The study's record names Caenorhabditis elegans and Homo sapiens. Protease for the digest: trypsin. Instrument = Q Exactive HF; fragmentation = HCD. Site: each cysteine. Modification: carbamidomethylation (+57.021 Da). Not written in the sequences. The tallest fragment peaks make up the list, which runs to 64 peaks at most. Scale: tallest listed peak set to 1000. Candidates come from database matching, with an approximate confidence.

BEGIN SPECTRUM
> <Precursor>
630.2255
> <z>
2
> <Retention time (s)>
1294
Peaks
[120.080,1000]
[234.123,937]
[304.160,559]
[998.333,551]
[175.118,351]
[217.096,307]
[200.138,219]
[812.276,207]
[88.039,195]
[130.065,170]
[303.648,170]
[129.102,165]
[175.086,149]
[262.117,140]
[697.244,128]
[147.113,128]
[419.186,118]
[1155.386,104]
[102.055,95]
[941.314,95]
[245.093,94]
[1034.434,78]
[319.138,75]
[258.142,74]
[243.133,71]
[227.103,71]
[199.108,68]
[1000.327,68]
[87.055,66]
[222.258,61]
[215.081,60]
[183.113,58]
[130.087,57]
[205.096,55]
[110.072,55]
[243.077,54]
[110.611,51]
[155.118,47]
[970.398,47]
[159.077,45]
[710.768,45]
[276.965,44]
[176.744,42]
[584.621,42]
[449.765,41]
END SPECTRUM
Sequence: NFGEDM(diox)DDER
Assignment confidence: 90%
Also possible: none
Calculated monoisotopic mass: 1258.4408 Da
Precursor error: -3.5 ppm
Neutral mass: 1258.436 Da
Ions assigned: immonium F = 120.08; a2 = 234.12; y2 = 304.16; y8 = 998.33; y1 = 175.12; y6 = 812.28; immonium D = 88.04; b2 = 262.12; y5 = 697.24; y3 = 419.19; immonium E = 102.06; y7 = 941.31; b2-NH3 = 245.09; b3 = 319.14; a1 = 87.06; FG internal = 205.10